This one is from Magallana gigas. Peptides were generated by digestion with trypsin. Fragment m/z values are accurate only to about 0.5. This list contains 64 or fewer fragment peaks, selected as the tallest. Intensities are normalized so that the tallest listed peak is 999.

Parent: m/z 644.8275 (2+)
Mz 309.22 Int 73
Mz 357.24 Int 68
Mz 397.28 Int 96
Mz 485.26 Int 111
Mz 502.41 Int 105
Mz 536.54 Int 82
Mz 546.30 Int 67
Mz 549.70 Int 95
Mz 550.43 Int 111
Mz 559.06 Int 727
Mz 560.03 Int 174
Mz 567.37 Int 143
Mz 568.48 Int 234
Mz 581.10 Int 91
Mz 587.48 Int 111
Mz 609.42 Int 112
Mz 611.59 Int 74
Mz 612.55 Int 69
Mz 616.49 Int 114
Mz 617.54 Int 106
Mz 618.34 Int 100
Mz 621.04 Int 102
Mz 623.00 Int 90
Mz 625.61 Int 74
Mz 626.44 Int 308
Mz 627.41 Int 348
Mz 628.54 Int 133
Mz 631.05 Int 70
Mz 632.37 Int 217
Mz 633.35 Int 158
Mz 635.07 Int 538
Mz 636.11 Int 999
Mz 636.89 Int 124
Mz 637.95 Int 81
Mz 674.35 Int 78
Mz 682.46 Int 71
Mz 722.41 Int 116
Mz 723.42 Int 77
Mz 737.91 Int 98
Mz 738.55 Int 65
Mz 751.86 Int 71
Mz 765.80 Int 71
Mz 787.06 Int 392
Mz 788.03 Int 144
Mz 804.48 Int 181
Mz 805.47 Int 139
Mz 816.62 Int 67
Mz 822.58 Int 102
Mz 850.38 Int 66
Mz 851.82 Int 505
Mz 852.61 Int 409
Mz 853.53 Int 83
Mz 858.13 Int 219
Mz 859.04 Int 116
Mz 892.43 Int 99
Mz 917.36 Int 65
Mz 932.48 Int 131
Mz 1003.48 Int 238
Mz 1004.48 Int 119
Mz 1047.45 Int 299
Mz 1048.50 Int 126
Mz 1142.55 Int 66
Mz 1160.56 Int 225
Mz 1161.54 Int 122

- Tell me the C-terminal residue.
  Lysine, symbol K.

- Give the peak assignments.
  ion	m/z
y3+ +SYK	397.28
y5+ +AV	567.37
y6+ +D	682.46
y8+ +SY	932.48
y9+ +D	1047.45
y10+ +L	1160.56
y10++	581.10
b3+ +KLD	357.24
b6+ +SYD	722.41
b8+ +AV	892.43
parent-H2O++	636.11
y9+ iso1	1048.50
y10+ iso1	1161.54

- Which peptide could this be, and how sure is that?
  * KLDSYDAVSYK - almost certain

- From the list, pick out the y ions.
  y3, y5, y6, y8, y9 and y10.

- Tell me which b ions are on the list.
  b3, b6 and b8.

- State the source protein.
  Cystatin-B (CGI_10013261, K1PZP9), residues 72 to 82 (shared; other genes: 1).

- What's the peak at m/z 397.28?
  m/z 397.28 represents y3+, namely the last 3 residues (SYK), charge 1+.